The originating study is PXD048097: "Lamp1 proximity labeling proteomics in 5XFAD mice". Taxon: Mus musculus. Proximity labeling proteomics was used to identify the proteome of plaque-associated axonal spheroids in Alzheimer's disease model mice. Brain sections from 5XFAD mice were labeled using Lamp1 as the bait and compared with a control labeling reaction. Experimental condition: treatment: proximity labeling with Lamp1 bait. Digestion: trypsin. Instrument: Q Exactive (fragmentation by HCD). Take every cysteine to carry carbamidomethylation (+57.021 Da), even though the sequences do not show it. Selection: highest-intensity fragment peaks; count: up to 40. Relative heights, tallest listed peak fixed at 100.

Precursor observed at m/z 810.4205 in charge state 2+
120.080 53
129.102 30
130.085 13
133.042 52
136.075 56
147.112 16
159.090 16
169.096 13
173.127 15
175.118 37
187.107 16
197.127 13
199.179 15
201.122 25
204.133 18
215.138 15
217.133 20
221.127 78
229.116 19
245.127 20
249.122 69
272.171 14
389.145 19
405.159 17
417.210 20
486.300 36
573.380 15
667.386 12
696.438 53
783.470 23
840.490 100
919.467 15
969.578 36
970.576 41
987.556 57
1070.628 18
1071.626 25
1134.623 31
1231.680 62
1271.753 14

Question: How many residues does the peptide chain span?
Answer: Its length is 14 residues.

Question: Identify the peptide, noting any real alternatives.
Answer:
  LDCPFFGSPIPTLR (prob. 0.90)

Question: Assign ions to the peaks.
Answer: 120.08 is imm. F, 133.04 is imm. C(cam), 175.12 is y1, 197.13 is int TL-H2O, 201.12 is a2, 215.14 is int TL, 217.13 is int PF-CO, 229.12 is b2, 245.13 is int PF, 389.15 is b3, 405.16 is int CPF, 486.30 is y4, 696.44 is y6, 783.47 is y7, 840.49 is y8, 987.56 is y9, 1134.62 is y10, 1231.68 is y11

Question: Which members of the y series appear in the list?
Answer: y1, y4, y6, y7, y8, y9, y10 and y11.

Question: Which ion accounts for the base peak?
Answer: mz=840.490; ion=y8; description=the last 8 residues (GSPIPTLR), charge 1+

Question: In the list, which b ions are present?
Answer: b2 and b3.